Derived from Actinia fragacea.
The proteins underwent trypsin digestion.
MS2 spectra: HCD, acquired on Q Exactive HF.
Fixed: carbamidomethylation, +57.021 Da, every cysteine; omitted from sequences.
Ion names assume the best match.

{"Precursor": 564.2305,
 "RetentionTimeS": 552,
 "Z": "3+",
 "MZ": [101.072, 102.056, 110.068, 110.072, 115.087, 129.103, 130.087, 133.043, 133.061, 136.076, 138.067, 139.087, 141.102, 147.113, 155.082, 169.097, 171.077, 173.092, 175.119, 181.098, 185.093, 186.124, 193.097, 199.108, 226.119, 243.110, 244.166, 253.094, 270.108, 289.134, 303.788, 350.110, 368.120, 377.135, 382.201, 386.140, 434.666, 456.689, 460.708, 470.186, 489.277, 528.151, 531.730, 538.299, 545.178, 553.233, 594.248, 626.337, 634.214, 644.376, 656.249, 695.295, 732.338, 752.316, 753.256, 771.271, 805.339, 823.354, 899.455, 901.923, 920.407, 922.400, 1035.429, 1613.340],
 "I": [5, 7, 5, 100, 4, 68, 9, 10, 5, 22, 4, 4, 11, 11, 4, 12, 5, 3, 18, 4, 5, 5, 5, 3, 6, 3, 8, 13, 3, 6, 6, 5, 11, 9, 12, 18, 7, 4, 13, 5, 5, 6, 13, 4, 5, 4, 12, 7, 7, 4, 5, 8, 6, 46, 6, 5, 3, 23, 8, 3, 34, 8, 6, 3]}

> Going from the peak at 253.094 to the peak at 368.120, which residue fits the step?
The gap equals 115.026 and corresponds to aspartate (D), which has a residue mass of 115.027.

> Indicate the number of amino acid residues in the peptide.
Residues: 14.

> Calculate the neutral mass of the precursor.
Result 1689.670 Da; calc: (m/z − 1.00728) × 3.

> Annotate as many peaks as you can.
immonium H = 110.072; immonium C(cam) = 133.043; internal-PA-28 = 141.102; internal-PA = 169.097; y1 = 175.119; internal-PAG = 226.119; b2 = 253.094; internal-CK = 289.134; b3-18 = 350.110; b3 = 368.120; b6-18(2+) = 377.135; b6(2+) = 386.140; b7(2+) = 434.666; y8(2+) = 460.708; b8(2+) = 470.186; b4 = 528.151; y4 = 594.248; b5 = 656.249; y5 = 695.295; y6 = 752.316; b6-18 = 753.256; b6 = 771.271; y7-18 = 805.339; y7 = 823.354; y8 = 920.407; y9 = 1035.429

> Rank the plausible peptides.
1. HDDCKDPAGTCCVR (99%)